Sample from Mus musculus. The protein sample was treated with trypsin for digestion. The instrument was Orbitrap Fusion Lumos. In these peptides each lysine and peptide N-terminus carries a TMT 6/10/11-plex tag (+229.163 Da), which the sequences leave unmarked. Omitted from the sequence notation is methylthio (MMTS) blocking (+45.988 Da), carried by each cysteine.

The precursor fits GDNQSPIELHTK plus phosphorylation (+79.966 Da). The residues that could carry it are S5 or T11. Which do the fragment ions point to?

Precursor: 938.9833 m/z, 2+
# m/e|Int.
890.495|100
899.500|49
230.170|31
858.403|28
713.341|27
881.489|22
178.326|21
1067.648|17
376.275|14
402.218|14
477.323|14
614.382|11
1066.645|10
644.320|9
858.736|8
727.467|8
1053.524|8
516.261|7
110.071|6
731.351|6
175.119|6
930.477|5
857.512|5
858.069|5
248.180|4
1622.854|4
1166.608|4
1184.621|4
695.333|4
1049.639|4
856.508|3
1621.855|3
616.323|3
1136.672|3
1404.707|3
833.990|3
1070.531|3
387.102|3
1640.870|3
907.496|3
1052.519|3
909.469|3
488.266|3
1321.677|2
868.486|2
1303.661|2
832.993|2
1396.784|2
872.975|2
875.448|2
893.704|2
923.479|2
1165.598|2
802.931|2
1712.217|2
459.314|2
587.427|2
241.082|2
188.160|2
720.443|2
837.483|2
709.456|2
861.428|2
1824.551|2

y2 at 477.323, y3 at 614.382 and y7 at 1066.645: consistent with S5, not with T11. Site = S5; peptide = GDNQS[Phospho]PIELHTK.

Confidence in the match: 99%
Peak assignments:
mz,ion
110.071,imm(H)
230.170,tag ion
376.275,y1
402.218,b2
459.314,y2-H2O
477.323,y2
488.266,a3
516.261,b3
614.382,y3
616.323,a4
644.320,b4
709.456,y4-H2O
713.341,b5-H3PO4
727.467,y4
856.508,y5
923.479,b7-H3PO4
1052.519,b8-H3PO4
1066.645,y7
1165.598,b9-H3PO4